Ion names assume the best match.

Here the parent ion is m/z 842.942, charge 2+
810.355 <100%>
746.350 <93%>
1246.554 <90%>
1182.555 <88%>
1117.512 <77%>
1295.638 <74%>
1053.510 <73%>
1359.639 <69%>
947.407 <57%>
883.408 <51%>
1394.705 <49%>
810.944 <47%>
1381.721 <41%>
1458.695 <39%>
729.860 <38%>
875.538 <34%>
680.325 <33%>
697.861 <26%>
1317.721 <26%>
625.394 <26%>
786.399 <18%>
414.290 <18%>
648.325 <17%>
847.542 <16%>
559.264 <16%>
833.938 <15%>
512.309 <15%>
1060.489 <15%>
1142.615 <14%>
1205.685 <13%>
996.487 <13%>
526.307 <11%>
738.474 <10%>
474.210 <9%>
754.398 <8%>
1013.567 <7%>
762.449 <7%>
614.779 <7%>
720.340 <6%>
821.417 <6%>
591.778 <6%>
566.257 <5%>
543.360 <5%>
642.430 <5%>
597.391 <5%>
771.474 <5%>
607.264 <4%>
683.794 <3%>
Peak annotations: y4 (566.257); y6 +PM[Oxidation] (810.355); y7 +H (947.407); y7 2+ (474.210); y8 +L (1060.489); y9 +G (1117.512); y9 2+ (559.264); y10 +E (1246.554); y11 +I (1359.639); y11 2+ (680.325); y12 +V (1458.695); y12 2+ (729.860); y13 2+ +L (786.399); b6 (625.394); b7 +L (738.474); b8 +H (875.538); b12 (1381.721); y6-CH4SO (746.350); y7-CH4SO (883.408); y8-CH4SO (996.487); y9-CH4SO (1053.510); y10-CH4SO (1182.555); y10-H2O 2+ (614.779); y11-CH4SO (1295.638); y11-CH4SO 2+ (648.325); y12-CH4SO (1394.705); y12-CH4SO 2+ (697.861); y13-CH4SO 2+ (754.398); b12-CH4SO (1317.721); a8 (847.542); parent-CH4SO 2+ (810.944); parent-H2O 2+ (833.938)
Potential peptides:
1. ILVIEGLHPM[Oxidation]FDER: 99%
Mods: oxidation on M10; Formula: C76H121N19O22S; Monoisotopic mass: 1683.8654 Da; Source protein: Phosphoribulokinase, chloroplastic (At1g32060, P25697); Location: 166-179; Taxon: Arabidopsis thaliana

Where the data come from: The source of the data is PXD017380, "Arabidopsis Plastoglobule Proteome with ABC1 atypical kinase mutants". Sample origin: Arabidopsis thaliana. Proteins were cut into peptides with trypsin. Instrument used: Q Exactive.